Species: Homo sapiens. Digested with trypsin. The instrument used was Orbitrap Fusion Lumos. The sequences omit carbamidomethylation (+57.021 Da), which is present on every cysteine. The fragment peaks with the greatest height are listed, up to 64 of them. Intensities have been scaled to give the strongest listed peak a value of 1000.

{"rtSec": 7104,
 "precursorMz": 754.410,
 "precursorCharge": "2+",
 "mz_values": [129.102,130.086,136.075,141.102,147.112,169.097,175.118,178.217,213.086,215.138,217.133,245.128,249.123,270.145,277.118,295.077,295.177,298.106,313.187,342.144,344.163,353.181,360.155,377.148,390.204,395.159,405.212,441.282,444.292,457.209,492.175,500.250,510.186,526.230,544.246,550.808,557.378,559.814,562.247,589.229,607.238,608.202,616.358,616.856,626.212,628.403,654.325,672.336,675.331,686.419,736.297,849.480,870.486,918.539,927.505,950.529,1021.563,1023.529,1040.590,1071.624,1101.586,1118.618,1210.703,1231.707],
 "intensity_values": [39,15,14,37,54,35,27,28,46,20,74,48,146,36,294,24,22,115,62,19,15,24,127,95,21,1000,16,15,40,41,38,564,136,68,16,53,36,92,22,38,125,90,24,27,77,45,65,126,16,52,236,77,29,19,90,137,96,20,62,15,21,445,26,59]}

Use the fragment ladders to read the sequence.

With a charge of 2+, the precursor at m/z 754.410 amounts to 1506.805 Da as a neutral molecule.

y ions, from the C-terminus, starting at water plus a proton (19.018):
y1 175.118: +156.100 = R
y(n) 444.292: +269.174 = possibly L/I + R (order not shown)
y(n) 557.378: +113.086 = L/I
y(n) 686.419: +129.041 = E
y(n) 849.480: +163.061 = Y
y(n) 950.529: +101.049 = T
y(n) 1021.563: +71.034 = A
y(n) 1118.618: +97.055 = P
y(n) 1231.707: +113.089 = L/I
Gap from the last y ion to MH+: 276.11 = possibly E + F (order not shown)

b series, read from the N-terminus, starting from a proton (1.007):
b2 277.118: +276.111 = possibly E + F (order not shown)
b3 390.204: +113.086 = L/I

What the steps support is [gap 276.111]LPATYEL[gap 269.174]R; they leave the rest open. Read L as L or I.

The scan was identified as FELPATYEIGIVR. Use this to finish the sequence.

FE weighs 276.111, for the gap of 276.111.
GIV weighs 269.174, for the gap of 269.174.
Total: 1506.808 Da calculated, 1506.805 Da from the precursor.

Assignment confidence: 99%
What each peak is:
175.12 y1
444.29 y4
557.38 y5
686.42 y6
849.48 y7
950.53 y8
1021.56 y9
1118.62 y10
559.81 y10^2
1231.71 y11
616.36 y11^2
277.12 b2
390.20 b3
1101.59 y10-17
550.81 y10-18^2
249.12 a2
270.15 internal PAT
562.25 internal PATYE
675.33 internal PATYEI
136.08 imm Y
616.86 y11^2+i